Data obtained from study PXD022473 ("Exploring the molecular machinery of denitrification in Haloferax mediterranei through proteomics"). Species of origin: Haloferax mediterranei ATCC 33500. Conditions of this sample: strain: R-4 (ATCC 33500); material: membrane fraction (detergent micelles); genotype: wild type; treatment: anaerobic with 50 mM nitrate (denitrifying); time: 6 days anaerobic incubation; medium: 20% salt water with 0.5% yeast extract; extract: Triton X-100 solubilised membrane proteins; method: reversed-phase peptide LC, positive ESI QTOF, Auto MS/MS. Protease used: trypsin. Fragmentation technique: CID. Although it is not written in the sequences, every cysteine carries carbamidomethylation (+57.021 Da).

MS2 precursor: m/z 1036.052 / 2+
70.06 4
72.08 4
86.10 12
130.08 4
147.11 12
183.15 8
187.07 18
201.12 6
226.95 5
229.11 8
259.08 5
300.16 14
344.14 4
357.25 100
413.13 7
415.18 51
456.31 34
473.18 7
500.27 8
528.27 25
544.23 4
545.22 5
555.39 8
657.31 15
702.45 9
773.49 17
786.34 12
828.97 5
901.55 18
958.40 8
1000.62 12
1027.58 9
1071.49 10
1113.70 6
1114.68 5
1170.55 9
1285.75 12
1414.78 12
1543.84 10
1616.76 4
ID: DALDIEEGDLVQAFVVPIK [0.99]
Modified residues: none
Formula: C94H151N21O31
Calculated mass: 2070.0885 Da
Backbone bonds with an ion: 15 of 18
Organism: Haloferax mediterranei
Peaks accounted for: y1 147.11 | y3 357.25 | y4 456.31 | y5 555.39 | y6 702.45 | y7 773.49 | y8 901.55 | y9 1000.62 | y10 1113.70 | y12 1285.75 | y13 1414.78 | y14 1543.84 | y15 2+ 828.97 | b2 187.07 | b3 300.16 | b4 415.18 | b5 528.27 | b6 657.31 | b7 786.34 | b9 958.40 | b10 1071.49 | b11 1170.55 | y1-NH3 130.08 | a5 500.27 | imm(P) 70.06 | imm(V) 72.08 | imm(L/I) 86.10